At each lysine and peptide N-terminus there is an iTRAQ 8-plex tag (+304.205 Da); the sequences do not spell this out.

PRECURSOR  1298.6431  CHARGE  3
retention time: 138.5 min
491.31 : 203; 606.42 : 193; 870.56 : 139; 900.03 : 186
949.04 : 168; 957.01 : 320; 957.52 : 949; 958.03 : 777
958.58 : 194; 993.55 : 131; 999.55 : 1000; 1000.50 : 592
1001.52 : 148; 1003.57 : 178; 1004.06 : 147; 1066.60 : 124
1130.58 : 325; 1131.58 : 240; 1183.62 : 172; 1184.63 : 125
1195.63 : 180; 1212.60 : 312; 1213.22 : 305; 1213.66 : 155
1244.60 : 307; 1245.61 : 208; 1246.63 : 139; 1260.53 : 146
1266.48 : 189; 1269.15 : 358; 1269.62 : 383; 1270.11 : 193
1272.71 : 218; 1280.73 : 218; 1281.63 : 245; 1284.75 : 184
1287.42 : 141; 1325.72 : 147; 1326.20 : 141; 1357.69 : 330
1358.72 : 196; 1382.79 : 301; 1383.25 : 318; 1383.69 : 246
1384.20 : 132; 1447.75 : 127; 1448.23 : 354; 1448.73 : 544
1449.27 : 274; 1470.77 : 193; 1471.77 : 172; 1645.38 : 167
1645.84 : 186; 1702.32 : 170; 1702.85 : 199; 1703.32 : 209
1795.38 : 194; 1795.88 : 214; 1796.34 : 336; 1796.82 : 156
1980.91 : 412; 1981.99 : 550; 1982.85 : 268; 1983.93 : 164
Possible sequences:
1. ADN[Deamidated]NFNKEQQN[Deamidated]AFYEILNMPNLNEEQR	0.40
2. ADNN[Deamidated]FNKEQQN[Deamidated]AFYEILNMPNLNEEQR	0.10
3. ADNNFNKEQ[Deamidated]QN[Deamidated]AFYEILNMPNLNEEQR	0.10
4. ADNNFNKEQQ[Deamidated]N[Deamidated]AFYEILNMPNLNEEQR	0.10
5. other	0.30
The site of the modification is ambiguous.
Neutral mass: 3892.907 Da
Matched peaks (first sequence):
m/z 491.31: b2
m/z 606.42: b3
m/z 900.03: b10++
m/z 957.52: b11++
m/z 999.55: y8
m/z 1000.50: y8 13C
m/z 1066.60: b13++
m/z 1130.58: y9
m/z 1131.58: y9 13C
m/z 1212.60: b15++
m/z 1244.60: y10
m/z 1245.61: y10 13C
m/z 1269.62: b16++
m/z 1325.72: b17++
m/z 1357.69: y11
m/z 1358.72: y11 13C
m/z 1382.79: b18++
m/z 1448.23: b19++
m/z 1470.77: y12
m/z 1471.77: y12 13C
m/z 1702.32: y25++
m/z 1796.34: b25++
m/z 1980.91: y16
m/z 1981.99: y16 13C

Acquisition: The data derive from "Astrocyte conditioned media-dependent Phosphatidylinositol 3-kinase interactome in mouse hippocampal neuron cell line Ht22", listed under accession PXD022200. The sample derives from Mus musculus. The sample: strain: Ht22; material: cells; extract: PI3K p85 immunoprecipitate; mixed channels: astrocyte conditioned media x3, cell-free media x3, blocking-peptide negative control. Proteolysis: trypsin. Instrument: Orbitrap Fusion, CID. Fragment m/z values are accurate only to about 0.5.